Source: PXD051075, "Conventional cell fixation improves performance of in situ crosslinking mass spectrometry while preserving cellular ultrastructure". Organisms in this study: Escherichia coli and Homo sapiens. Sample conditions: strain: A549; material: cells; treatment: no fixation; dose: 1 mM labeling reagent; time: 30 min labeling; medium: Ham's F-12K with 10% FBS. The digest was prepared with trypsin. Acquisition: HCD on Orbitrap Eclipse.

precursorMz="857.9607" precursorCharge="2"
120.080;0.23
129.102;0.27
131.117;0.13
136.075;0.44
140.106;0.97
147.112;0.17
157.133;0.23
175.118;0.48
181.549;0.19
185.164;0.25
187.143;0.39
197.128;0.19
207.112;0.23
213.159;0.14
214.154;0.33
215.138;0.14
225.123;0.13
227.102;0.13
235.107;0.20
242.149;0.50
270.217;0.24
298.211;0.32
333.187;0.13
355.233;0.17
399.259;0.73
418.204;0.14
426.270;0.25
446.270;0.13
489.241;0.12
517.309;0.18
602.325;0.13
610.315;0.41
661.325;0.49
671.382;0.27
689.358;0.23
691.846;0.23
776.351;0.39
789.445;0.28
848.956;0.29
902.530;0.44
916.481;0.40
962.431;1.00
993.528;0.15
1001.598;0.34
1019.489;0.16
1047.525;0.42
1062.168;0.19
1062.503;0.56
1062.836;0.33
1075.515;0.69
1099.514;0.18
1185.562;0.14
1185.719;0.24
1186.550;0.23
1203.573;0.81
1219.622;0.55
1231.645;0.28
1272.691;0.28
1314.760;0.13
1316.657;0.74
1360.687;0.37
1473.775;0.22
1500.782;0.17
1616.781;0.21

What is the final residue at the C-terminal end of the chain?
R = arginine.

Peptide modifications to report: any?
Yes, the following: propionylation on K5.

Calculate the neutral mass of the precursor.
Neutral mass: 1713.907 Da; formula: (m/z − 1.00728) × 2.

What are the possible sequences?
QLIEK(+56.03)MNLSAIQDR
How sure: high, 90%

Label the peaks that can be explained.
175.118	y1
214.154	a2
225.123	b2-NH3
242.149	b2
355.233	b3
418.204	y3
602.325	y5
689.358	y6
848.956	p-H2O++
916.481	y8
1047.525	y9
1231.645	y10
1360.687	y11
1473.775	y12

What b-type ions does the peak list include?
b2 and b3.

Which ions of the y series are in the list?
y1, y3, y5, y6, y8, y9, y10, y11 and y12.